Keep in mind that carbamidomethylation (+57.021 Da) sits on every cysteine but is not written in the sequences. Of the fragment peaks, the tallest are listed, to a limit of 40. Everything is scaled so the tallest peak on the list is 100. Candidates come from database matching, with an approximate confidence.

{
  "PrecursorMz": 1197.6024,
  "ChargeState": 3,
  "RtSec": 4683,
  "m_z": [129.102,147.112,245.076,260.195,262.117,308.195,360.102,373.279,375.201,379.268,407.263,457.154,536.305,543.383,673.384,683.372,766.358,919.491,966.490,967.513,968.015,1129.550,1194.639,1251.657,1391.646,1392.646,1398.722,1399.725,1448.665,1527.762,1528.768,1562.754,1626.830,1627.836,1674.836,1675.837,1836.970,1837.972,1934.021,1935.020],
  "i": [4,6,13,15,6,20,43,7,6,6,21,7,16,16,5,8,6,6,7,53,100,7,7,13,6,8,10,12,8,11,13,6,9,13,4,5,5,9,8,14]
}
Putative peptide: (+42.01)-PSQSSGIIMTRDENVPPIVEFGPEYFDGLIIK 90%
Molecular formula: C163H252N38O51S
Calculated mass: 3589.8014 Da
Error: -4.5 ppm
Matched intensity: 72%
From protein: Titin (TTN, Q8WZ42)
Taxon: Homo sapiens
Fragment ions:
y1-H2O 129.102
y1 147.112
y2 260.195
internal PPI 308.195
y3 373.279
internal VPPI 407.263
internal PPIVE 536.305
y5 543.383
internal PPIVEF 683.372
y17++ 967.513
y17++ iso1 968.015
y10 1194.639
y11 1251.657
y12 1398.722
y12 iso1 1399.725
y13 1527.762
y13 iso1 1528.768
y14 1626.830
y14 iso1 1627.836
y16 1836.970
y16 iso1 1837.972
y17 1934.021
y17 iso1 1935.020

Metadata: The sample was sourced from Homo sapiens. Conditions of this sample: clinical group: histologically normal; time: fetal; material: heart; extract: basic reversed-phase peptide fractionation; method: basic reversed-phase fractionation, LTQ Orbitrap Elite; fraction: 10. Note that fragmentation was by HCD.